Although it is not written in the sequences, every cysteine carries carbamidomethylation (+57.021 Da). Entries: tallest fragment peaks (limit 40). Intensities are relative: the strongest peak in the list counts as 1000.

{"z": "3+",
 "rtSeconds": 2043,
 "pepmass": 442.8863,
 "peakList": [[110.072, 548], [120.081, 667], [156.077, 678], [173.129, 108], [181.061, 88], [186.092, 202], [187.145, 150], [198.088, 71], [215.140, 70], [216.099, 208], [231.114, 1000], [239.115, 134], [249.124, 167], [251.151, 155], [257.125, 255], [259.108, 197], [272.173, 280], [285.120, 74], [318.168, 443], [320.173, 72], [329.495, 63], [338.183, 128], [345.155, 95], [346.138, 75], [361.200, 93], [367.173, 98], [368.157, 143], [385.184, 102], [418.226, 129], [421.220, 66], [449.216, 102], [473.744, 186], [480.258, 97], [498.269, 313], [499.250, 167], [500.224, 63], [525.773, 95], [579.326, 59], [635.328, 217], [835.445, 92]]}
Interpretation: EFSQSLHLQTH
Confidence in the match: 99%
Also possible: -
Mods: none
Explained intensity: 66%
Bonds covered: 7 of 10
Protein: Zinc finger protein 223 (ZNF223, Q9UK11)
Ion assignments: 156.08 [y1], 120.08 [Imm-F], 110.07 [Imm-H], 318.17 [y5++], 498.27 [y4], 257.13 [y2], 635.33 [y5], 216.10 [internal SQ], 259.11 [b2-H2O], 473.74 [y8-NH3++], 249.12 [a2], 251.15 [internal LH], 368.16 [y3-NH3], 239.12 [y2-H2O], 418.23 [y7++], 338.18 [internal SLH], 385.18 [y3], 367.17 [y3-H2O], 480.26 [y4-H2O], 525.77 [y9++], 835.45 [y7], 346.14 [b3-H2O], 320.17 [internal SLH-H2O], 198.09 [internal SQ-H2O]

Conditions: The sample was taken from Homo sapiens. Peptides were fragmented with HCD.